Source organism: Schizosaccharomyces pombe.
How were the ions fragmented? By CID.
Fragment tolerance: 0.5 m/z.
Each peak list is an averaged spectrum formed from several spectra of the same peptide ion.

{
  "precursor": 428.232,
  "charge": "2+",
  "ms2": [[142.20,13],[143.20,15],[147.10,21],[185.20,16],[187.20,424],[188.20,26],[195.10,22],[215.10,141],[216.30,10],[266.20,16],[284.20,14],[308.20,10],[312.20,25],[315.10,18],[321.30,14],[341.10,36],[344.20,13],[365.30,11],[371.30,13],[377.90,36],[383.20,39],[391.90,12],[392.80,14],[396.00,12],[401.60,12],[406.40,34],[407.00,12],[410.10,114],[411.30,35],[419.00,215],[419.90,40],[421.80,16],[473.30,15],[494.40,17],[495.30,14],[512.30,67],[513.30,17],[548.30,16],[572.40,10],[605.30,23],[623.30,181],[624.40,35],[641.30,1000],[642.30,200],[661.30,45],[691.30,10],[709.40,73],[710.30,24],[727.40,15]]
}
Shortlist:
1. TIEEVHK (confidence 99%)
PTMs: none; Monoisotopic mass: 854.4498 Da; Explained intensity: 78%; Bond coverage: 5 of 6; Protein's organism: Schizosaccharomyces pombe; Order taken from the database: V5-H6
Peak annotations:
mz,ion
641.30,y5
187.20,a2
419.00,prec-H2O^2+
642.30,y5 13C
623.30,y5-H2O
215.10,b2
709.40,b6
512.30,y4
383.20,y3
377.90,y6^2+
624.40,y5-H2O 13C
312.20,y5-H2O^2+
710.30,b6 13C
147.10,y1
513.30,y4 13C